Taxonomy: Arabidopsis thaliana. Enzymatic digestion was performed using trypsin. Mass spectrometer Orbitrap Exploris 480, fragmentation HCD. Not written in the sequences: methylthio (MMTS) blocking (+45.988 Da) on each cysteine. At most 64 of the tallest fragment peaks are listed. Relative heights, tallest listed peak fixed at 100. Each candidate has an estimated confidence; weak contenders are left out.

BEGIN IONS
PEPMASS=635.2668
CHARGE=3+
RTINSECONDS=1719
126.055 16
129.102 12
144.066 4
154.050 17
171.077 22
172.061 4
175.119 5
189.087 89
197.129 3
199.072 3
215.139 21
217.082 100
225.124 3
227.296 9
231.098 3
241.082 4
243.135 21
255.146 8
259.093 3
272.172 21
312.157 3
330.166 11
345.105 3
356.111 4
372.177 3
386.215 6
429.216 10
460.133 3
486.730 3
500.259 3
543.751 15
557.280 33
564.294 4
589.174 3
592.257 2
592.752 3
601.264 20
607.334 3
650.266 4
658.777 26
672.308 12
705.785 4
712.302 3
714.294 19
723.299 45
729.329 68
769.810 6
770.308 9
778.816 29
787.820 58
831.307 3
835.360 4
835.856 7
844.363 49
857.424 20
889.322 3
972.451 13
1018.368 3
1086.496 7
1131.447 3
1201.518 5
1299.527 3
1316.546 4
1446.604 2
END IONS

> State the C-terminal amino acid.
R (arginine).

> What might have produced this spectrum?
  SELEEDDNDKGDGNNPR (very strong, 99%)

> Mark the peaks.
175.119 [y1] | 272.172 [y2] | 386.215 [y3] | 500.259 [y4] | 557.280 [y5] | 672.308 [y6] | 729.329 [y7] | 857.424 [y8] | 429.216 [y8 2+] | 972.451 [y9] | 486.730 [y9 2+] | 1086.496 [y10] | 543.751 [y10 2+] | 1201.518 [y11] | 601.264 [y11 2+] | 1316.546 [y12] | 658.777 [y12 2+] | 723.299 [y13 2+] | 787.820 [y14 2+] | 844.363 [y15 2+] | 217.082 [b2] | 330.166 [b3] | 255.146 [y2-NH3] | 712.302 [y7-NH3] | 592.257 [y11-H2O 2+] | 592.752 [y11-NH3 2+] | 1299.527 [y12-NH3] | 650.266 [y12-NH3 2+] | 714.294 [y13-H2O 2+] | 778.816 [y14-H2O 2+] | 835.360 [y15-H2O 2+] | 835.856 [y15-NH3 2+] | 199.072 [b2-H2O] | 312.157 [b3-H2O] | 189.087 [a2] | 215.139 [int. EL-CO] | 225.124 [int. EL-H2O] | 231.098 [int. EE-CO] | 241.082 [int. EE-H2O] | 243.135 [int. EL] | 259.093 [int. EE] | 345.105 [int. DDN] | 372.177 [int. ELE] | 460.133 [int. DDND]

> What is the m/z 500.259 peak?
Identity of m/z 500.259: y4 - the last 4 residues (NNPR), charge 1+.

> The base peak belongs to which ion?
The peak at m/z 217.082 comes from b2, that is, the first 2 residues (SE), charge 1+.

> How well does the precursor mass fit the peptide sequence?
Referenced to the computed m/z of 635.2682, the error is -2.2 ppm.

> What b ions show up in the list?
b2 and b3.